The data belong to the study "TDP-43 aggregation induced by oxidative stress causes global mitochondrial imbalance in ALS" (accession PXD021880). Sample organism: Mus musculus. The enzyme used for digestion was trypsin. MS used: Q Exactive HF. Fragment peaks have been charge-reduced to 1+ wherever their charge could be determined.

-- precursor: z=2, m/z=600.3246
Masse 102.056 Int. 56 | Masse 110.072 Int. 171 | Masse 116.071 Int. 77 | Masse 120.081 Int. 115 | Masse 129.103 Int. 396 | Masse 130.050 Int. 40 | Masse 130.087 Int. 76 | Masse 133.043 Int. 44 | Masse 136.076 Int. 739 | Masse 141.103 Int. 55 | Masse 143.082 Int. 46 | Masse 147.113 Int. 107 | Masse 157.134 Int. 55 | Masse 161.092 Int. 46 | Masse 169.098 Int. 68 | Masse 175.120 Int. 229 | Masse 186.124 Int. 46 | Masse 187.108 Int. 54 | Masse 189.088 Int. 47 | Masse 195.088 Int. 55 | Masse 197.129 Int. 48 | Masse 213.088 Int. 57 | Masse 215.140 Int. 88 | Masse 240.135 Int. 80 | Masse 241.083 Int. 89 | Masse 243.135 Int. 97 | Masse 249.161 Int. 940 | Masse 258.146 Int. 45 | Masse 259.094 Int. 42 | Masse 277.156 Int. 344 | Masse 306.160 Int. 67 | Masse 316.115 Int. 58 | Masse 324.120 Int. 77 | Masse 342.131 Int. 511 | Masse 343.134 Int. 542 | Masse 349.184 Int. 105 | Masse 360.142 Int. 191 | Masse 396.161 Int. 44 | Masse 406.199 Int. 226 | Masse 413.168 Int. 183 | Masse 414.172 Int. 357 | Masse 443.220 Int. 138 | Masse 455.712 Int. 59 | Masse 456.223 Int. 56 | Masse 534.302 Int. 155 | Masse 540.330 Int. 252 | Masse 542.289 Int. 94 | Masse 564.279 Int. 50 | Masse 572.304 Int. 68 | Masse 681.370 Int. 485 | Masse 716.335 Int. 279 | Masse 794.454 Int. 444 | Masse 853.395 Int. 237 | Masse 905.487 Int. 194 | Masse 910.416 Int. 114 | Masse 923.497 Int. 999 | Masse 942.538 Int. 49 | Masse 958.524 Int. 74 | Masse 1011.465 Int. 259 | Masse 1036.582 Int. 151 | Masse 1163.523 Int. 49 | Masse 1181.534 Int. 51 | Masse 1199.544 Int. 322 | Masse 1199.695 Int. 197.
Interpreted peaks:
y1 +R: 175.120
y3 +SS: 349.184
y4 +K(+57.02): 534.302
y5 +F: 681.370
y6 +I: 794.454
y7 +E: 923.497
y8 +I: 1036.582
b2 +YI: 277.156
b3 +E: 406.199
y7-H2O: 905.487
a2: 249.161
int(IE-CO): 215.140
int(IE): 243.135
imm E: 102.056
imm F: 120.081
imm Y: 136.076
Plausible peptides:
1. YIEIFK(+57.02)SSR (high, 90%)
Mods: carbamidomethylation on K6; Molecular formula: C55H86N14O16; Theoretical neutral mass: 1198.6346 Da; Mass error: +0.0 ppm; Intensity explained: 47%; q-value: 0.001; Precursor neutral mass: 1198.635 Da; Order taken from the database: none